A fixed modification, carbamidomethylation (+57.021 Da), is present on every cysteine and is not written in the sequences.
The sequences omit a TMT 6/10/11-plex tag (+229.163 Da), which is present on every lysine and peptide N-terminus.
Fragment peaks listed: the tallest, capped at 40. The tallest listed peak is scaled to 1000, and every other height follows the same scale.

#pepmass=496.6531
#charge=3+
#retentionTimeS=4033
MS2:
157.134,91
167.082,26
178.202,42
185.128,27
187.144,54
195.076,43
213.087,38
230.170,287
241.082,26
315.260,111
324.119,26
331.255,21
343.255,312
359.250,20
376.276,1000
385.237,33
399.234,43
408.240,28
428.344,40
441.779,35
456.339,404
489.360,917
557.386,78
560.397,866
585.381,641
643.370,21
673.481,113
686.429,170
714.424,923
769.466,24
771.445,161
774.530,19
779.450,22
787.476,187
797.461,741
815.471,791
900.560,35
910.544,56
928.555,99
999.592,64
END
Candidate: IIEETLALK (high)
Modifications: only the fixed ones; Molecular formula: C63[13C]8H124N12[15N]2O19; Calculated monoisotopic mass: 1486.9376 Da; Precursor mass error: -0.1 ppm; Bonds covered: 8 of 8; Source protein: Actin-related protein 2/3 complex subunit 2 (Arpc2, Q9CVB6); Location: 10-18
Identified fragments: {"376.276": "y1", "489.360": "y2", "560.397": "y3", "673.481": "y4", "774.530": "y5", "343.255": "b1", "456.339": "b2", "585.381": "b3", "714.424": "b4", "815.471": "b5", "928.555": "b6", "999.592": "b7", "359.250": "y1-17", "797.461": "b5-18", "910.544": "b6-18", "315.260": "a1", "428.344": "a2", "557.386": "a3", "686.429": "a4", "787.476": "a5", "900.560": "a6", "157.134": "int. LA-28", "185.128": "int. LA", "230.170": "intact tag"}

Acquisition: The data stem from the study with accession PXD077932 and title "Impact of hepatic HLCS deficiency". Sample origin: Mus musculus. Experimental condition: run type: fraction series; material: liver; genotype: Hlcs floxed; time: 24 h fasted; tmt mix: eGFP-injected control and iCre-injected Hlcs liver knockout; fraction: 8. Proteolysis was carried out with trypsin. Spectra from Orbitrap Fusion Lumos, fragmentation method HCD.